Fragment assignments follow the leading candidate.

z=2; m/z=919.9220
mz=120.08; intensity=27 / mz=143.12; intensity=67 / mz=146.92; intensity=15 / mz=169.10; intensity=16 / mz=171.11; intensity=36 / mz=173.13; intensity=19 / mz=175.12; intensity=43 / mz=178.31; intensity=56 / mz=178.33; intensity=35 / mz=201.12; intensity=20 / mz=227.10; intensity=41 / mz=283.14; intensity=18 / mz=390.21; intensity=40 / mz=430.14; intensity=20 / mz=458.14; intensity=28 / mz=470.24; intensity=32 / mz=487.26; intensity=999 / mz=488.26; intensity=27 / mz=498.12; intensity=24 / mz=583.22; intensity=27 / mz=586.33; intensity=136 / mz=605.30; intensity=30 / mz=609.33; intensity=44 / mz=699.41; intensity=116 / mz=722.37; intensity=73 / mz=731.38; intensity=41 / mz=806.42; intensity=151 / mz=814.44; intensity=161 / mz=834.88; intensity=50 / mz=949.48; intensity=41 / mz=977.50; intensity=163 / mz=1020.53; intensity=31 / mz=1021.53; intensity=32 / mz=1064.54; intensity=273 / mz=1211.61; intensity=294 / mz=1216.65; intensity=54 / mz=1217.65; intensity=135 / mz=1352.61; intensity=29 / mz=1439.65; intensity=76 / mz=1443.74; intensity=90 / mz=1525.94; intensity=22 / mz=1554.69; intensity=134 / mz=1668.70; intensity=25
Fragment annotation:
175.12 y1
390.21 y3
487.26 y4
586.33 y5
699.41 y6
814.44 y7
977.50 y8
1064.54 y9
1211.61 y10
1439.65 y11
1554.69 y12
834.88 y13(2+)
171.11 b2
470.24 y4-NH3
143.12 a2
458.14 NN[Deamidated]C[Nethylmaleimide] internal
120.08 imm F
Sequence: GLNN[Deamidated]C[Nethylmaleimide]FSYDLVPSQR
Assignment confidence: good
Other possibilities: GLN[Deamidated]NC[Nethylmaleimide]FSYDLVPSQR (speculative)
Precursor error: -0.6 ppm
Cleavages seen: 12 of 14
Precursor neutral mass: 1837.829 Da
Order taken from the database: G1-L2, S13-Q14

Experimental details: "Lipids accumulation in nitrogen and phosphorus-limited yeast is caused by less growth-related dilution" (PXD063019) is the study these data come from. The study's record names Yarrowia lipolytica and Rhodotorula toruloides. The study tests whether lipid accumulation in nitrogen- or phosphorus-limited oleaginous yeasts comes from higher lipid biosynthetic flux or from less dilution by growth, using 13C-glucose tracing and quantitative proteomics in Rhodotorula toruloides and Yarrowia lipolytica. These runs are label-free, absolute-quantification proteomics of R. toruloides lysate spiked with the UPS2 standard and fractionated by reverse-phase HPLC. The sample: strain: IFO0880; material: cells; method: label-free data-dependent acquisition, Orbitrap Fusion Lumos. Protein cleavage by trypsin. Spectra were acquired by HCD fragmentation.